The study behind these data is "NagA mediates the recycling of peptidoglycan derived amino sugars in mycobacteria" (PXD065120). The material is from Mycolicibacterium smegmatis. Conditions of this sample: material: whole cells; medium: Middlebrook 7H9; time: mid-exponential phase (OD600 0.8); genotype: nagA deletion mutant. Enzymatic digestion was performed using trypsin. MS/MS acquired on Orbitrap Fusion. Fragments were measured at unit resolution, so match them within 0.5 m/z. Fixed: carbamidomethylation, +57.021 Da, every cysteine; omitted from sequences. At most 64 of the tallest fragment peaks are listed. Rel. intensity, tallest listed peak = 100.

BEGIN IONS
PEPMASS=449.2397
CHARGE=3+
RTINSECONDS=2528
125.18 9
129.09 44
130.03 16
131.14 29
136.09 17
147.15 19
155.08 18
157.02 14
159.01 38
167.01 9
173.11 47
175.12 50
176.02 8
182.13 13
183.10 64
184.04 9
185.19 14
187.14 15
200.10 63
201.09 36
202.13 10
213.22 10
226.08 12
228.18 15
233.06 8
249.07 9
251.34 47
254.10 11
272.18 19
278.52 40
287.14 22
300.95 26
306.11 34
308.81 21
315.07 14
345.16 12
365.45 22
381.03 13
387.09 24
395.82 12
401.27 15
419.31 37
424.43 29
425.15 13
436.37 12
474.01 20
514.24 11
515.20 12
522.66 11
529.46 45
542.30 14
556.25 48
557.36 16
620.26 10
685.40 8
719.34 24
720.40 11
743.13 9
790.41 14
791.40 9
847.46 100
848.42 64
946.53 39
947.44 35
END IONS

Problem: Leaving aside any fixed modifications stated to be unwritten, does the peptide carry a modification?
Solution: Nope.

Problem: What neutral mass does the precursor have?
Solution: That works out to 1344.697 Da: (m/z − 1.00728) × 3.

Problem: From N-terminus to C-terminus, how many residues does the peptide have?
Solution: The peptide has 12 residues.

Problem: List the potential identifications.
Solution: LSAQVGAYHLMR
Conf.: 0.99

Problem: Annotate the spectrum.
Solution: 136.09 (imm(Y)) | 173.11 (a2) | 175.12 (y1) | 183.10 (b2-H2O) | 254.10 (b3-H2O) | 272.18 (b3) | 306.11 (y2) | 395.82 (y6 2+ or b8 2+) | 419.31 (y3) | 424.43 (y7 2+) | 474.01 (y8 2+) | 556.25 (y4 or b6) | 719.34 (y5) | 720.40 (y5 isotope) | 790.41 (y6 or b8) | 847.46 (y7) | 848.42 (y7 isotope) | 946.53 (y8)

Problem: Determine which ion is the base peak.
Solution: The peak at m/z 847.46 is assigned to y7, which represents the last 7 residues (GAYHLMR), charge 1+.

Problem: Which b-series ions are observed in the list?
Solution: b3.

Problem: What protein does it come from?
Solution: Alanine dehydrogenase (ald, A0QVQ8), residues 140 to 151.